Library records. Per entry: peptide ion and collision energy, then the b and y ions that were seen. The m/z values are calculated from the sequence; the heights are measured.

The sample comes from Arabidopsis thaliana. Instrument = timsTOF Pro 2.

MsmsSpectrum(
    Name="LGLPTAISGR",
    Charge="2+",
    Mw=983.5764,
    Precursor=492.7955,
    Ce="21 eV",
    masses=[284.197,319.172,503.294,553.334,604.341,666.419,701.394,871.500],
    heights=[86,63,56,29,79,12,100,62],
    ann=["b_3","y_3","y_5","b_6","y_6","b_7","y_7","y_9"]
)

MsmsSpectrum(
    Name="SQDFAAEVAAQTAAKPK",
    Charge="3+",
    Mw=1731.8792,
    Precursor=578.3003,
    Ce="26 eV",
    masses=[514.335,592.835,615.382,701.888,743.441,749.310,759.402,814.478,885.515],
    heights=[67,100,82,85,17,57,62,49,64],
    ann=["y_5","y_12^2","y_6","y_14^2","y_7","b_7","y_15^2","y_8","y_9"]
)

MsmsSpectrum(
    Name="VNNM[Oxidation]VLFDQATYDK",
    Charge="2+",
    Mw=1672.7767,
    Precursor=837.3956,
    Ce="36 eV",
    masses=[328.162,425.203,475.197,526.251,574.265,597.288,725.346,834.418,840.373,949.445,987.442,1100.526,1199.594],
    heights=[66,100,89,65,74,90,58,62,60,46,28,55,43],
    ann=["b_3","y_3","b_4","y_4","b_5","y_5","y_6","b_7","y_7","b_8","y_8","y_9","y_10"]
)